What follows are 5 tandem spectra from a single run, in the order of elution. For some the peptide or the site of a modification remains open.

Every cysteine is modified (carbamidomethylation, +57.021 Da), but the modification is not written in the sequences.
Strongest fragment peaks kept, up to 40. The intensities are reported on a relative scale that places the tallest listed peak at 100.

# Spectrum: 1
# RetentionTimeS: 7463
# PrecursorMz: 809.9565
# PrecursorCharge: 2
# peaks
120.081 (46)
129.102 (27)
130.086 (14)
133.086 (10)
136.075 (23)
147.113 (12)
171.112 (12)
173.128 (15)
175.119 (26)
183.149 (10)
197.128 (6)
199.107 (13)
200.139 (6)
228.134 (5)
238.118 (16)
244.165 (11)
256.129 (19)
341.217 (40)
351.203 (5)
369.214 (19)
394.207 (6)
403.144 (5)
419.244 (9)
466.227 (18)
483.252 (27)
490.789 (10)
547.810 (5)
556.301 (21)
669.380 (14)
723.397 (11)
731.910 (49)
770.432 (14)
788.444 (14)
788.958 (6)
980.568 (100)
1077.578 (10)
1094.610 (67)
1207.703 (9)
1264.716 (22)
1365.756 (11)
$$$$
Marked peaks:
* 175.12 = y1
* 419.24 = y3
* 556.30 = y4
* 669.38 = y5
* 770.43 = y6
* 980.57 = y8
* 490.79 = y8(2+)
* 1094.61 = y9
* 547.81 = y9(2+)
* 1207.70 = y10
* 1264.72 = y11
* 1365.76 = y12
* 731.91 = y13(2+)
* 1077.58 = y9-NH3
* 723.40 = y13-NH3(2+)
* 394.21 = b4-H2O
* 129.10 = a1
* 171.11 = internal GI
* 199.11 = internal PT
* 200.14 = internal IN-CO
* 228.13 = internal IN
* 238.12 = internal PTG-H2O
* 256.13 = internal PTG
* 369.21 = internal PTGI
* 483.25 = internal PTGIN
Sequence: [Carbamyl]-LPTGINPLTLHIMR - 99%
Molecular formula: C72H123N21O19S
Calculated mass: 1617.9025 Da
Bonds covered: 11 of 13
Observed mass: 1617.898 Da

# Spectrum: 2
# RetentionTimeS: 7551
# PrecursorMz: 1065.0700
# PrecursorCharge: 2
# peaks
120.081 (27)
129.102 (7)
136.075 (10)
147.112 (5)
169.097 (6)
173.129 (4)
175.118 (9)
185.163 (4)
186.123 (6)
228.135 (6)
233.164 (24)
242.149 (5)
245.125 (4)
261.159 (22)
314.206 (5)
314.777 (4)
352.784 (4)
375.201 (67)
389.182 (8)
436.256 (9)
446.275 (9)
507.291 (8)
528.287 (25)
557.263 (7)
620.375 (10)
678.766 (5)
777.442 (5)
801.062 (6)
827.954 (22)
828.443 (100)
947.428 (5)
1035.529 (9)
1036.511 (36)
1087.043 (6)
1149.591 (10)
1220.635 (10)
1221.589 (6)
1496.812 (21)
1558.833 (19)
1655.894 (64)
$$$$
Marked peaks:
* 147.11 = y1
* 1036.51 = y8
* 1149.59 = y9
* 1220.64 = y10
* 1558.83 = y13
* 1655.89 = y14
* 828.44 = y14(2+)
* 261.16 = b2
* 375.20 = b3
* 129.10 = y1-H2O
* 233.16 = a2
* 228.14 = internal IN
* 242.15 = internal QI
* 436.26 = internal PPQI
* 507.29 = internal PPQIA
* 620.38 = internal PPQIAL
* 120.08 = F immonium
* 136.08 = Y immonium
Sequence: FINVPPQIALPMYQ[Deamidated]QLQK - 35% or FINVPPQIALPMYQQLQ[Deamidated]K - 30% or FINVPPQIALPMYQQ[Deamidated]LQK - 25%
Observed mass: 2128.125 Da

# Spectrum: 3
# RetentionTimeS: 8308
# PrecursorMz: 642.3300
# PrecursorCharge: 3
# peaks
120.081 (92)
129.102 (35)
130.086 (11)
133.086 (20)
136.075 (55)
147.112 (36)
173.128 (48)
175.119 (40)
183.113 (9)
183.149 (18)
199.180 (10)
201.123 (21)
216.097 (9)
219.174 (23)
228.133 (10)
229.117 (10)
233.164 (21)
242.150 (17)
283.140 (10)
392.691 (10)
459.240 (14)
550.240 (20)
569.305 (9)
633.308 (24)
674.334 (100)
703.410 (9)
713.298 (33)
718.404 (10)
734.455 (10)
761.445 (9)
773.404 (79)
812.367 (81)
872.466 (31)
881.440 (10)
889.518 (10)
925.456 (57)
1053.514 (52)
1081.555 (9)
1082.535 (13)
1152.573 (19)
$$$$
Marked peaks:
* 175.12 = y1
* 459.24 = y3
* 674.33 = y5
* 773.40 = y6
* 872.47 = y7
* 550.24 = b5
* 713.30 = b6
* 812.37 = b7
* 925.46 = b8
* 1053.51 = b9
* 1152.57 = b10
* 216.10 = internal SQ
* 228.13 = internal QV
* 242.15 = internal LQ
* 120.08 = F immonium
* 136.08 = Y immonium
Sequence: [Gln->pyro-Glu]-QPGFHYVLQVVSQFHR - 99%
Molecular formula: C91H129N25O22
Calculated mass: 1923.9744 Da
Bonds covered: 9 of 15
Observed mass: 1923.968 Da

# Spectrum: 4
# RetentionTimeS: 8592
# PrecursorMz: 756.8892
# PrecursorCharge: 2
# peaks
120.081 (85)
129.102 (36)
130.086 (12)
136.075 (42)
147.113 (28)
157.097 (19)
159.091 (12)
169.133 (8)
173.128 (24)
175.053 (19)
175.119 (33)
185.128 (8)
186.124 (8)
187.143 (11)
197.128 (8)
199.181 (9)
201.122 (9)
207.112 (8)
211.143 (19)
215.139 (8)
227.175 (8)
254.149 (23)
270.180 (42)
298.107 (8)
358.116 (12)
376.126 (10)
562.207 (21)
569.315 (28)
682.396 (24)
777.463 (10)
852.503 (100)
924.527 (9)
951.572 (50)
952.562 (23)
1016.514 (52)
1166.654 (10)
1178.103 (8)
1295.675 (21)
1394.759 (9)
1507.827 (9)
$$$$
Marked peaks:
* 175.12 = y1
* 569.32 = y5
* 682.40 = y6
* 852.50 = y8
* 951.57 = y9
* 175.05 = b1
* 376.13 = b3
* 562.21 = b4
* 358.12 = b3-H2O
* 270.18 = internal VGI
* 159.09 = W immonium
Sequence: [Carbamyl]-MSNWVGILSHGLR - 99%
Molecular formula: C66H105N21O18S
Calculated mass: 1511.7667 Da
Bonds covered: 7 of 12
Observed mass: 1511.764 Da

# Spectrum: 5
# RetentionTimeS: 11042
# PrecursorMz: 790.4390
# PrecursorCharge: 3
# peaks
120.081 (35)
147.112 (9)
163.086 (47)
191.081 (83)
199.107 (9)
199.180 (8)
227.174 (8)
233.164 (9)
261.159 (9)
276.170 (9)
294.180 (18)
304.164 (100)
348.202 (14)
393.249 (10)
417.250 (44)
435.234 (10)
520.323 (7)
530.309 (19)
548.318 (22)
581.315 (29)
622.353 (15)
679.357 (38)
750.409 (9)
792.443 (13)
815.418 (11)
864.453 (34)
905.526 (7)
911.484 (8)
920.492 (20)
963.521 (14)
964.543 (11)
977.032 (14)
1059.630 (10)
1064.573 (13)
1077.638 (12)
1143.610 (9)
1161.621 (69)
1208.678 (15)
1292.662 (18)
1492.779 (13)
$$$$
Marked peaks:
* 147.11 = y1
* 294.18 = y2
* 393.25 = y3
* 261.16 = y4(2+)
* 622.35 = y5
* 750.41 = y6
* 864.45 = y7
* 963.52 = y8
* 1064.57 = y9
* 1161.62 = y10
* 581.32 = y10(2+)
* 1292.66 = y11
* 1492.78 = y13
* 815.42 = y14(2+)
* 920.49 = y16(2+)
* 977.03 = y17(2+)
* 191.08 = b1
* 304.16 = b2
* 417.25 = b3
* 1077.64 = b9
* 1208.68 = b10
* 1143.61 = y10-H2O
* 911.48 = y16-H2O(2+)
* 1059.63 = b9-H2O
* 163.09 = a1
* 276.17 = a2
* 199.11 = internal PT
* 199.18 = internal LI-CO
* 227.17 = internal LI
* 348.20 = internal PLH
* 435.23 = internal PLHS
* 548.32 = internal PLHSL
* 679.36 = internal PLHSLM
* 120.08 = F immonium
Sequence: [Carbamyl]-FLIIPLHSLMPTVNQTQVFK - 99%
Molecular formula: C111H177N27O28S
Calculated mass: 2368.2977 Da
Bonds covered: 17 of 19
Observed mass: 2368.295 Da

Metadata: The sample originates from Homo sapiens. Experimental condition: run type: fraction series; strain: HEK293; material: cells; dose: 1 mg peptide; fraction: 06. The proteins underwent trypsin digestion. Fragmentation | HCD.